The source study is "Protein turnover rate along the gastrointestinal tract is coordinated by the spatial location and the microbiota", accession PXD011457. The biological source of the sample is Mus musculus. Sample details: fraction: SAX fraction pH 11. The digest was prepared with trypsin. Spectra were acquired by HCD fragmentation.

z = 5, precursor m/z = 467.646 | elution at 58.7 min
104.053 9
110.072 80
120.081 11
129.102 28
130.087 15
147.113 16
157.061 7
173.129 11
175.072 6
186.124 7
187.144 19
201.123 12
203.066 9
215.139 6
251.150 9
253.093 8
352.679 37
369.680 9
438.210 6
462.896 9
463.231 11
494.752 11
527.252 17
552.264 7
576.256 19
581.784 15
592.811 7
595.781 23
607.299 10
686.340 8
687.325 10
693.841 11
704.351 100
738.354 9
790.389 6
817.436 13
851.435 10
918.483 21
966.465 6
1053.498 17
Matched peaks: imm. H (110.072) | y1-H2O (129.102) | y1-NH3 (130.087) | y1 (147.113) | a2 (173.129) | SD-CO internal (175.072) | y2-H2O (186.124) | LT-CO internal (187.144) | b2 (201.123) | SD internal (203.066) | LT internal (215.139) | LH internal (251.150) | DH internal (253.093) | y6++ (352.679) | y5 (607.299) | y6-H2O (686.340) | y6-NH3 (687.325) | y6 (704.351) | y7 (817.436) | b7 (851.435) | y8 (918.483)
Peptide call: ISDLHRESIDHLTIPSRC[+57.0215]GK 90%
Modifications: carbamidomethylation on C18; Calculated monoisotopic mass: 2333.1910 Da; Explained intensity: 68%; Bond coverage: 7 of 19; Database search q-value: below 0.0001; From protein: Isoleucine--tRNA ligase, cytoplasmic (Iars1, Q8BU30); Position in protein: 495-514; Species: Mus musculus; Precursor neutral mass: 2333.194 Da; Residues the ladder does not order: I1-S2, D3-E7, S8-L12, S16-G19